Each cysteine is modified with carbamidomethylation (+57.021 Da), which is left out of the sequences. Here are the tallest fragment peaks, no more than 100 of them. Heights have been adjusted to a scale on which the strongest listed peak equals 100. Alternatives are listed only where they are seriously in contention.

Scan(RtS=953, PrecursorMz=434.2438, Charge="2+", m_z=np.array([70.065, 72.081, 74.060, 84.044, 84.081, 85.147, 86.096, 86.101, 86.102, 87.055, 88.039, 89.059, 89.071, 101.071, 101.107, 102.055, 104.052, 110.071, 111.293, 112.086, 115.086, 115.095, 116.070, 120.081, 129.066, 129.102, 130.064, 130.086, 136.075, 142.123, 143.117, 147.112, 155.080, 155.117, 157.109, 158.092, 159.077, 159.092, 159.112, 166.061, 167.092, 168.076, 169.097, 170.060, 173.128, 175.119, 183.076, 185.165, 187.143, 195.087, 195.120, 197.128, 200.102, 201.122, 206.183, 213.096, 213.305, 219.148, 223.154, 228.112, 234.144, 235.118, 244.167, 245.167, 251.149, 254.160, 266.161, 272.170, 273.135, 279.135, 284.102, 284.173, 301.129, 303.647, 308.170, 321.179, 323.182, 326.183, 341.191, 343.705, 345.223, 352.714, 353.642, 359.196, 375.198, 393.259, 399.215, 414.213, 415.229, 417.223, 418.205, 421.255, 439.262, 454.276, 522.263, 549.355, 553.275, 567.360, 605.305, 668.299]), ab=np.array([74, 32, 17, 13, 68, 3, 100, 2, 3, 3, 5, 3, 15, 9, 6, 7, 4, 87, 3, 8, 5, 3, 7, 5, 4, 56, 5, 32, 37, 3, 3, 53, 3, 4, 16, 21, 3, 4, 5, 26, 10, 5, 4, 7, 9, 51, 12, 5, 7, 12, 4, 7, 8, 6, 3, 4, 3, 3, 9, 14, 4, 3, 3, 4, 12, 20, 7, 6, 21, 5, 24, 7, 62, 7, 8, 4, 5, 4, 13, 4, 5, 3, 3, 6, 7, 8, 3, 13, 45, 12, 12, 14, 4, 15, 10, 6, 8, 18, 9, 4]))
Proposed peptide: YHLLGHK
Certainty: secure, 99%
Backbone bonds with an ion: 6 of 6
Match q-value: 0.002
Taxon: Homo sapiens
Observed mass: 866.473 Da
Assigned peaks: immonium K-NH3 84.081, immonium L/I 86.096, immonium K 101.107, immonium H 110.071, y1-H2O 129.102, y1-NH3 130.086, immonium Y 136.075, y1 147.112, y2-H2O 266.161, a2 273.135, y2 284.173, b2 301.129, internal LGH 308.170, y3-H2O 323.182, y3 341.191, y6 2+ 352.714, b3 414.213, internal HLLG 421.255, y4 454.276, y5 567.360

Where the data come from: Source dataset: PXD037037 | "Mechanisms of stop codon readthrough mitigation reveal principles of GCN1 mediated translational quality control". Organisms in this study: Caenorhabditis elegans and Homo sapiens. Digestion enzyme: trypsin. These are HCD spectra acquired on Q Exactive HF.